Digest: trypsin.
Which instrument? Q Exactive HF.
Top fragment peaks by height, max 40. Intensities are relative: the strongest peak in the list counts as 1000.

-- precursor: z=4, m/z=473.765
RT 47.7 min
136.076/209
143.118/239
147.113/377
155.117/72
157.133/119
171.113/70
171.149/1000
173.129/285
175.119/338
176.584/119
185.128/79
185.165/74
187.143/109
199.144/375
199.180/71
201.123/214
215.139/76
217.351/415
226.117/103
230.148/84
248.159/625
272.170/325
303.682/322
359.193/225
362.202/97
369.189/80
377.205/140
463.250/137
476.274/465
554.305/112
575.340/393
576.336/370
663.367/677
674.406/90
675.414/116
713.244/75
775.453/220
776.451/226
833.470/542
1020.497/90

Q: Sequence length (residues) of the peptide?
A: The peptide is 17 residues long.

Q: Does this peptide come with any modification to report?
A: Modifications to report: none.

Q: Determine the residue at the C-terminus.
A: K, that is, lysine.

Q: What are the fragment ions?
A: 147.113 y1, 248.159 y2, 377.205 y3, 476.274 y4, 575.340 y5, 674.406 y6, 775.453 y7, 199.144 b2, 230.148 y2-H2O, 359.193 y3-H2O, 171.149 a2, 173.129 int TV-CO, 187.143 int TI-CO, 201.123 int TV, 215.139 int TI

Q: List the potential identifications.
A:
1. VVSDKMDKTITVVVETK, 0.99

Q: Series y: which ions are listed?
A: y1, y2, y3, y4, y5, y6 and y7.

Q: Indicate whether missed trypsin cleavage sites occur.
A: 2; cleavage was missed after K5 and K8.

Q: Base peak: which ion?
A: m/z 171.149, ion a2, the first 2 residues (VV), charge 1+, minus CO.

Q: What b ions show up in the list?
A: b2.